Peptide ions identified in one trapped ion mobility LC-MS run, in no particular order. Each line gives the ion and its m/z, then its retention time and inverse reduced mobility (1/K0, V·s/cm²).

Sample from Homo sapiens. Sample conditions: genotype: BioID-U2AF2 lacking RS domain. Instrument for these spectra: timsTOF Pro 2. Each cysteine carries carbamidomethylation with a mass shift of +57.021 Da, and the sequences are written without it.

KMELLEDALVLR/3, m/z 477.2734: 79.1 min, 1/K0 0.814
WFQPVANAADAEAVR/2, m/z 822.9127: 67.0 min, 1/K0 1.072
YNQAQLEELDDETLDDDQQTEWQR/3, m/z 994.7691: 74.5 min, 1/K0 1.035
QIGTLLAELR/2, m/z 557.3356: 75.6 min, 1/K0 0.919
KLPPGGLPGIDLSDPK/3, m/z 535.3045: 68.0 min, 1/K0 0.807
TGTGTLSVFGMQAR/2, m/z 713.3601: 67.2 min, 1/K0 1.025
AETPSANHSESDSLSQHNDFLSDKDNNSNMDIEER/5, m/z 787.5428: 55.1 min, 1/K0 0.993
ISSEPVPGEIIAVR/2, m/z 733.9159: 68.4 min, 1/K0 1.013
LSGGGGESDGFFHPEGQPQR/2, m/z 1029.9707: 50.5 min, 1/K0 1.153
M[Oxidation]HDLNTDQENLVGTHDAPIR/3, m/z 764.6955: 50.2 min, 1/K0 1.000
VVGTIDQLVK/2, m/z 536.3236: 59.7 min, 1/K0 0.919
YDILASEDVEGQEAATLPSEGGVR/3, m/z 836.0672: 76.3 min, 1/K0 1.079
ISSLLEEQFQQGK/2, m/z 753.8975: 62.8 min, 1/K0 1.047
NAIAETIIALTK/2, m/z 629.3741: 86.4 min, 1/K0 0.984
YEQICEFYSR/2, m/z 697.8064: 57.9 min, 1/K0 0.998
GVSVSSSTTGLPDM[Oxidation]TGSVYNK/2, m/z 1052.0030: 57.5 min, 1/K0 1.162
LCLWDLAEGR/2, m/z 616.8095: 81.8 min, 1/K0 0.925
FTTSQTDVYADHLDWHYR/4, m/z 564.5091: 62.7 min, 1/K0 0.851
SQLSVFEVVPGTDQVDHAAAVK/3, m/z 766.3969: 76.3 min, 1/K0 0.998
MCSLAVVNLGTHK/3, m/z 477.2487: 57.5 min, 1/K0 0.823
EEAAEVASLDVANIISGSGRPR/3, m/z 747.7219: 80.2 min, 1/K0 1.015
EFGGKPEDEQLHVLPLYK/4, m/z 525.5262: 66.2 min, 1/K0 0.912
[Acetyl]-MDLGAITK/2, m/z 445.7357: 73.7 min, 1/K0 0.824
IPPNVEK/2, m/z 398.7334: 29.4 min, 1/K0 0.751
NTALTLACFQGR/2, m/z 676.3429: 63.8 min, 1/K0 0.974
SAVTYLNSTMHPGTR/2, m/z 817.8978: 51.3 min, 1/K0 1.108
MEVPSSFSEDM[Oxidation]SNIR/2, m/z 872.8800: 60.5 min, 1/K0 1.105
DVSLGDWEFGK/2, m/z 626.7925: 79.4 min, 1/K0 0.943
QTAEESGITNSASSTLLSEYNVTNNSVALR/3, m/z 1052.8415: 82.0 min, 1/K0 1.187
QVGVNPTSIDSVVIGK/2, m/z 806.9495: 72.3 min, 1/K0 1.090
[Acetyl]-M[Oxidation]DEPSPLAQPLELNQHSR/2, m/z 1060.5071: 69.6 min, 1/K0 1.265
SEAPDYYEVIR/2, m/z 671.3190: 60.6 min, 1/K0 0.974
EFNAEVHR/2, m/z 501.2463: 36.3 min, 1/K0 0.870
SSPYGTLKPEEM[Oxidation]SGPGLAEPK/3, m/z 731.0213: 53.8 min, 1/K0 0.924
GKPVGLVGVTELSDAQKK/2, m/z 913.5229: 52.1 min, 1/K0 1.253
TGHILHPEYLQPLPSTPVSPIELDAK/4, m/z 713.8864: 79.0 min, 1/K0 0.950
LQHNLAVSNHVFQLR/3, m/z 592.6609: 56.1 min, 1/K0 0.939
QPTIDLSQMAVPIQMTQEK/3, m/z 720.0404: 86.3 min, 1/K0 1.009
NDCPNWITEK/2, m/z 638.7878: 50.2 min, 1/K0 0.961
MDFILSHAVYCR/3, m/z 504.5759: 68.8 min, 1/K0 0.858
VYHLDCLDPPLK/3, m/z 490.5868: 62.8 min, 1/K0 0.841